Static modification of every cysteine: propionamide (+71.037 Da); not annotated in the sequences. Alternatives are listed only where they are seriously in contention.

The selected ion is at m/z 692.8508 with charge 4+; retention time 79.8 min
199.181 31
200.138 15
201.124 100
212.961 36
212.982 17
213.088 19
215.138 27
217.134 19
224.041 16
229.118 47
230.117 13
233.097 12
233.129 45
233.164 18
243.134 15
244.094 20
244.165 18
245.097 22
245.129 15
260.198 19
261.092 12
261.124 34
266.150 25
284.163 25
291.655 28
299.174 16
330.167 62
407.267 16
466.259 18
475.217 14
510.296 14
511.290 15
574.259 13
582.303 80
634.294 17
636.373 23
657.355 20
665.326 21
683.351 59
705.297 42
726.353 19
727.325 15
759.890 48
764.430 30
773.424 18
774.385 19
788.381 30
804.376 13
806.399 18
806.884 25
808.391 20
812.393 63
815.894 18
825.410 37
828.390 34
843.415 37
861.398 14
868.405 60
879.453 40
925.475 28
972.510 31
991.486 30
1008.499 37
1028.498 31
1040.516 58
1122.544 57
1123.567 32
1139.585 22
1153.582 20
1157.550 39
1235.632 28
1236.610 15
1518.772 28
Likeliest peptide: GQLTTDQVFPYPSVLNEDQTQFLK (0.90)
Modifications: none; Explained intensity: 26%; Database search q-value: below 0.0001; Organism: Bos taurus; Observed mass: 2767.374 Da; Order not shown by the fragments: G1-L3, T4-V8, F9-Y11, P12-V14, T20-Q21, L23-K24
Ion assignments:
y9+: 1122.54
y13++: 759.89
y7+: 879.45
b8-H2O+: 825.41
y8+: 1008.50
b8+: 843.42
y8-NH3+: 991.49
y6+: 764.43
y13+: 1518.77
y10+: 1235.63
PSV internal: 284.16
PSV-H2O internal: 266.15
y5+: 636.37
y2+: 260.20
b7-H2O+: 726.35
b3+: 299.17
y3+: 407.27
b7-NH3+: 727.33
PSVLN internal: 511.29

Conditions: The sample analysed here came from Bos taurus. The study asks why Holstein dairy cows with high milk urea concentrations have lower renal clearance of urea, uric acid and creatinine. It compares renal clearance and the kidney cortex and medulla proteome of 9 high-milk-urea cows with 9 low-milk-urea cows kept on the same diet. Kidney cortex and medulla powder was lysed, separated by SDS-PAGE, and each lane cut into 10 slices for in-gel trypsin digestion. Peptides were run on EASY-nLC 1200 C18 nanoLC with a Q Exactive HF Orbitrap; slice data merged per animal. Experimental condition: strain: German Holstein; material: kidney cortex and medulla; medium: total mixed ration, 15% crude protein. The sample was digested using trypsin. Mass spectrometer used: Q Exactive HF.